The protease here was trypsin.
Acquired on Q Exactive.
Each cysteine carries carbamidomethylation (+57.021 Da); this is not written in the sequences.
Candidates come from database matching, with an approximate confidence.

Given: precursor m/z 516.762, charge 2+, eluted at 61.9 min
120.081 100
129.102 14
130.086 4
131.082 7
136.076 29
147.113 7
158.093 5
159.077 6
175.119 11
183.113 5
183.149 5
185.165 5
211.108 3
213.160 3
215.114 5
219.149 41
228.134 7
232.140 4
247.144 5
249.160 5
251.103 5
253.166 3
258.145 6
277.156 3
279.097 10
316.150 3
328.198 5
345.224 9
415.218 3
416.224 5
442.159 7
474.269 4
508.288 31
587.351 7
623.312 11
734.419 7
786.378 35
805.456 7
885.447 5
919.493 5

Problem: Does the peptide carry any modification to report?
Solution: No reportable modification.

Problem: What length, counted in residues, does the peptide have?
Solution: Number of residues: 8.

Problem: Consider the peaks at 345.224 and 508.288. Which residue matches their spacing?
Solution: Spacing 163.064 -> tyrosine (Y), residue mass 163.063.

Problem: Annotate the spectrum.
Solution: 232.140: y2 | 345.224: y3 | 508.288: y4 | 623.312: y5 | 786.378: y6 | 885.447: y7 | 247.144: b2 | 215.114: y2-NH3 | 328.198: y3-NH3 | 219.149: a2 | 249.160: internal-YL-CO | 251.103: internal-YD-CO | 277.156: internal-YL | 279.097: internal-YD | 442.159: internal-YDY | 120.081: imm. F | 136.076: imm. Y

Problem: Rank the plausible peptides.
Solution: FVYDYLRG
ID confidence: 99%

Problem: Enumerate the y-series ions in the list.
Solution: y2, y3, y4, y5, y6 and y7.